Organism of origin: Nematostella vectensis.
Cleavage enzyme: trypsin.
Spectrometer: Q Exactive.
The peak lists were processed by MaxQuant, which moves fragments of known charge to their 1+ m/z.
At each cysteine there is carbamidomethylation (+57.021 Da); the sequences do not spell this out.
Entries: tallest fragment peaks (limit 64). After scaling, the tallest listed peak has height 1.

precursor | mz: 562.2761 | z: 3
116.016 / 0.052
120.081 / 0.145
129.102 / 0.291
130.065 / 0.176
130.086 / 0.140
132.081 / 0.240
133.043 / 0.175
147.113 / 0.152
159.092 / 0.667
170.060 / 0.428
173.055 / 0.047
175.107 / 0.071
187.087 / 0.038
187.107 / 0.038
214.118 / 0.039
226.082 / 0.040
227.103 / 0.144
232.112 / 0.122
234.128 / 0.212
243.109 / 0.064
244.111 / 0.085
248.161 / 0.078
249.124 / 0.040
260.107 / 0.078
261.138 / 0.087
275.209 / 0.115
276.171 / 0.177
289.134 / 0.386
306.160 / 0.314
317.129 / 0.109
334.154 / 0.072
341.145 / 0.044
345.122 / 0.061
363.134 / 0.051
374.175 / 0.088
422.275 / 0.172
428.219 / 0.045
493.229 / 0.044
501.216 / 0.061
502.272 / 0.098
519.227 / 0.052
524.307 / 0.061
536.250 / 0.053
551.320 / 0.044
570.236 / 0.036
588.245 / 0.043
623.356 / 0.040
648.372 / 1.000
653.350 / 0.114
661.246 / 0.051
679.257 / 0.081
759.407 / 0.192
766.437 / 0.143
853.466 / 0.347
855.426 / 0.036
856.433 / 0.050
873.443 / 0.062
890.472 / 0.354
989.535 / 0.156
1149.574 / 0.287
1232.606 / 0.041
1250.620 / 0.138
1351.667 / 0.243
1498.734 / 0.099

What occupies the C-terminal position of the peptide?
K, lysine.

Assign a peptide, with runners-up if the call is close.
WFTTCVNQPEFKK
Chance of being right: 0.99
Other possibilities: none in contention

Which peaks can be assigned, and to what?
120.08 (Imm-F), 129.10 (y1-H2O), 130.09 (y1-NH3), 133.04 (Imm-C(cam)), 147.11 (y1), 159.09 (Imm-W), 214.12 (internal VN), 227.10 (internal PE), 232.11 (internal CV-CO), 243.11 (internal NQ), 249.12 (internal FT), 260.11 (internal CV), 275.21 (y2), 276.17 (internal FK), 306.16 (a2), 334.15 (b2), 345.12 (internal TTC-H2O), 363.13 (internal TTC), 422.28 (y3), 536.25 (b4), 551.32 (y4), 648.37 (y5), 759.41 (y6-NH3), 873.44 (y7-NH3), 890.47 (y7), 989.54 (y8), 1149.57 (y9), 1232.61 (y10-H2O), 1250.62 (y10), 1351.67 (y11), 1498.73 (y12)